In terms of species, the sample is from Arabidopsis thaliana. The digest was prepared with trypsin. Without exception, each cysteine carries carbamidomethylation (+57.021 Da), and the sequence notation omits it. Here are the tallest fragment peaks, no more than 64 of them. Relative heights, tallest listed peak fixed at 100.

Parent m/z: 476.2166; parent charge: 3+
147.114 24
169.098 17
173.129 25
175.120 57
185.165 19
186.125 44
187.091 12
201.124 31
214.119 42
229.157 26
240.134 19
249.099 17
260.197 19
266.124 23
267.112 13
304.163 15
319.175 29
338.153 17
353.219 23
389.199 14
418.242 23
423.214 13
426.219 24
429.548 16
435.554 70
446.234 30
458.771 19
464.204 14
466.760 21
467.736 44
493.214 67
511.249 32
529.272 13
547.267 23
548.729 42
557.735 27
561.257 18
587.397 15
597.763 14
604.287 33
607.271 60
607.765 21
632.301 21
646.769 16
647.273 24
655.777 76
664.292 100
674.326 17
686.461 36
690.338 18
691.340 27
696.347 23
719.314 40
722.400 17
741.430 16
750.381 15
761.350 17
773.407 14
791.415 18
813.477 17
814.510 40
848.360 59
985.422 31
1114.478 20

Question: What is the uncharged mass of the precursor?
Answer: It is 1425.628 Da, since (m/z − 1.00728) × 3 gives that value.

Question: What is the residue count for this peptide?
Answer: The peptide has 12 residues.

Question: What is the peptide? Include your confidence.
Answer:
- VNVEHEDGGWER (0.99)

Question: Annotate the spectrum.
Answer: 175.120 (y1) | 186.125 (a2) | 214.119 (b2) | 304.163 (y2) | 493.214 (y8²⁺) | 547.267 (y4) | 548.729 (y9-H2O²⁺) | 557.735 (y9²⁺) | 604.287 (y5) | 607.271 (y10²⁺) | 655.777 (y11-NH3²⁺) | 664.292 (y11²⁺) | 719.314 (y6) | 848.360 (y7) | 985.422 (y8)

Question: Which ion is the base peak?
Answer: m/z 664.292 is labelled y11²⁺, which refers to the last 11 residues (NVEHEDGGWER), charge 2+.

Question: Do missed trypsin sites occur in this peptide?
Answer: No.

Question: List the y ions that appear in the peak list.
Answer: y1, y2, y4, y5, y6, y7, y8, y9, y10 and y11.